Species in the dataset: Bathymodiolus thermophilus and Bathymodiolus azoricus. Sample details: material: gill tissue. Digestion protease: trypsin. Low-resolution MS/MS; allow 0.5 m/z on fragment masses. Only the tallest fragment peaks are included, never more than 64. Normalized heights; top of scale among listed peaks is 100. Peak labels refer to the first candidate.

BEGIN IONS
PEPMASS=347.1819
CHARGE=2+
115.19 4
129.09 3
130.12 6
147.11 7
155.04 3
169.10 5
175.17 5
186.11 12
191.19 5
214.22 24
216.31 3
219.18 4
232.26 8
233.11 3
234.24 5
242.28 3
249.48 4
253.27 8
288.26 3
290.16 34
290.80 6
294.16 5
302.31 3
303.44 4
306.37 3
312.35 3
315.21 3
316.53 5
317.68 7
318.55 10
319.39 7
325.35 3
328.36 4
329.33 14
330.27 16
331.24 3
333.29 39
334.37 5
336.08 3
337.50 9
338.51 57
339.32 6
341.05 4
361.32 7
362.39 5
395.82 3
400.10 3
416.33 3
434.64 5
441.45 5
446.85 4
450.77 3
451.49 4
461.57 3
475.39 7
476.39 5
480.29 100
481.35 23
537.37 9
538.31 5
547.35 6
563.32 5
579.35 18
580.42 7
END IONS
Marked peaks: 480.29: y4, 338.51: precursor-H2O(2+), 333.29: y3, 290.16: y5(2+), 214.22: b3, 481.35: y4+i, 579.35: y5, 186.11: a3, 361.32: b4, 147.11: y1, 580.42: y5+i, 547.35: b6, 130.12: y1-NH3, 115.19: b2, 315.21: y3-H2O
Candidates:
  GGVFGEK [probable, 90%]
Mods: none
Formula: C31H48N8O10
Calculated monoisotopic mass: 692.3493 Da
Mass error: -0.1 ppm
Bonds covered: 4 of 6
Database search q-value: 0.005
Measured neutral mass: 692.349 Da